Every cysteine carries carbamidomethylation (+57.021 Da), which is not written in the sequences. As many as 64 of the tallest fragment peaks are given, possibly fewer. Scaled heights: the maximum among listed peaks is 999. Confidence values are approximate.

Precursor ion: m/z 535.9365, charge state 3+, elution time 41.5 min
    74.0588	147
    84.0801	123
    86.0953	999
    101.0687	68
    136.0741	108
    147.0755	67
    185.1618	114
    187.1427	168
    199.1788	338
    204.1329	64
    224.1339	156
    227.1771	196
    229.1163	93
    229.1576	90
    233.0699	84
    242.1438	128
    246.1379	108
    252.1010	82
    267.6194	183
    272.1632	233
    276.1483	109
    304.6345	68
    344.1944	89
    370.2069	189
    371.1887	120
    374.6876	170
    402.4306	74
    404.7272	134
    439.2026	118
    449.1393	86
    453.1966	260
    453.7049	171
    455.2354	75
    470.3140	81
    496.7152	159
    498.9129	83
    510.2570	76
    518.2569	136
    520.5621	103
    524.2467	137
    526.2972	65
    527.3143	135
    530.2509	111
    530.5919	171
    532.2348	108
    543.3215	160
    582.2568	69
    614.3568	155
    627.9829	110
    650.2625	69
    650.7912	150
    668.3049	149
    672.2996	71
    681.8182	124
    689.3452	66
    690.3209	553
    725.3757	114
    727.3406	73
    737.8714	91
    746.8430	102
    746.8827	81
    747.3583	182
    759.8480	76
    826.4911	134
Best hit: IIGATNPAESAPGTIR + a calcium ion in place of two protons (+37.947 Da) (site open), long shot, 30%; alternatively anything else, likely, 70%
Annotation:
    74.0588	147 <immonium T>
    84.0801	123 <?>
    86.0953	999 <immonium L/I>
    101.0687	68 <?>
    136.0741	108 <?>
    147.0755	67 <?>
    185.1618	114 <?>
    187.1427	168 <?>
    199.1788	338 <a2>
    204.1329	64 <?>
    224.1339	156 <?>
    227.1771	196 <b2>
    229.1163	93 <?>
    229.1576	90 <?>
    233.0699	84 <?>
    242.1438	128 <?>
    246.1379	108 <?>
    252.1010	82 <?>
    267.6194	183 <?>
    272.1632	233 <y5++>
    276.1483	109 <?>
    304.6345	68 <?>
    344.1944	89 <?>
    370.2069	189 <?>
    371.1887	120 <?>
    374.6876	170 <?>
    402.4306	74 <?>
    404.7272	134 <?>
    439.2026	118 <?>
    449.1393	86 <?>
    453.1966	260 <?>
    453.7049	171 <?>
    455.2354	75 <?>
    470.3140	81 <?>
    496.7152	159 <?>
    498.9129	83 <?>
    510.2570	76 <?>
    518.2569	136 <?>
    520.5621	103 <?>
    524.2467	137 <?>
    526.2972	65 <y5-NH3>
    527.3143	135 <?>
    530.2509	111 <p-NH3+++>
    530.5919	171 <?>
    532.2348	108 <?>
    543.3215	160 <y5>
    582.2568	69 <?>
    614.3568	155 <y6>
    627.9829	110 <?>
    650.2625	69 <?>
    650.7912	150 <?>
    668.3049	149 <?>
    672.2996	71 <?>
    681.8182	124 <?>
    689.3452	66 <?>
    690.3209	553 <y14++>
    725.3757	114 <?>
    727.3406	73 <?>
    737.8714	91 <?>
    746.8430	102 <y15++>
    746.8827	81 <?>
    747.3583	182 <?>
    759.8480	76 <?>
    826.4911	134 <?>

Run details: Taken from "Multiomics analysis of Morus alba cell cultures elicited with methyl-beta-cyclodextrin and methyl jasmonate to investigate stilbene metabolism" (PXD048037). Sample origin: Morus alba. Recorded for this sample: material: suspension culture cells; extract: total protein, phenol extraction, tryptic digest. Protease used: trypsin. Tandem mass spectra were obtained on 6550 iFunnel Q-TOF LC/MS by means of CID fragmentation.